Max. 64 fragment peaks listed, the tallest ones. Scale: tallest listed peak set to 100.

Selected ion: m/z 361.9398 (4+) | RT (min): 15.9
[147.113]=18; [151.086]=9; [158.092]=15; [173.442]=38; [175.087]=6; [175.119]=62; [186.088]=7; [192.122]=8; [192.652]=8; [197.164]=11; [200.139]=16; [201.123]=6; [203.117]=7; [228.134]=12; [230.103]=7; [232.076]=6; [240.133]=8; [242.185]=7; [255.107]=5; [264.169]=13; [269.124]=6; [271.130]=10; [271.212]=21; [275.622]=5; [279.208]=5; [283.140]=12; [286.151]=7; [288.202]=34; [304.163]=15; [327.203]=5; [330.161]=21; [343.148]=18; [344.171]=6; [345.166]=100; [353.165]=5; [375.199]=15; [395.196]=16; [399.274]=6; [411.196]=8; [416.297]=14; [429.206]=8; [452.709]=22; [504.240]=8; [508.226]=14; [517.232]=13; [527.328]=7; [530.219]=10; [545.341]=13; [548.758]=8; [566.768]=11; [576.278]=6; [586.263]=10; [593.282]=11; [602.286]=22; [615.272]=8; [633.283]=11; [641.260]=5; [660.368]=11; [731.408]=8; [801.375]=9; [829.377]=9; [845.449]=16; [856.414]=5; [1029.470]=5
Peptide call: IKAVEDREEAER
Estimated confidence: 99%
Chemical formula: C59H101N19O23
Matched intensity: 31%
Source protein: Endonuclease MutS2 (mutS2, Q189Q3)
Protein's organism: Clostridioides difficile
Neutral mass: 1443.730 Da
Residues the ladder does not order: I1-K2
Identified fragments: {"175.119": "y1", "304.163": "y2", "375.199": "y3", "504.240": "y4", "633.283": "y5", "395.196": "y6++", "452.709": "y7++", "517.232": "y8++", "566.768": "y9++", "602.286": "y10++", "242.185": "b2", "158.092": "y1-NH3", "286.151": "y2-H2O", "615.272": "y5-H2O", "508.226": "y8-H2O++", "593.282": "y10-H2O++", "530.219": "internal EDRE"}

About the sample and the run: The sample derives from Clostridioides difficile 630. Experimental condition: strain: 630; material: cell lysate; extract: RNA-bait pull-down eluate (streptavidin beads). The digesting enzyme was trypsin. Instrument: Orbitrap Fusion; fragmentation: HCD.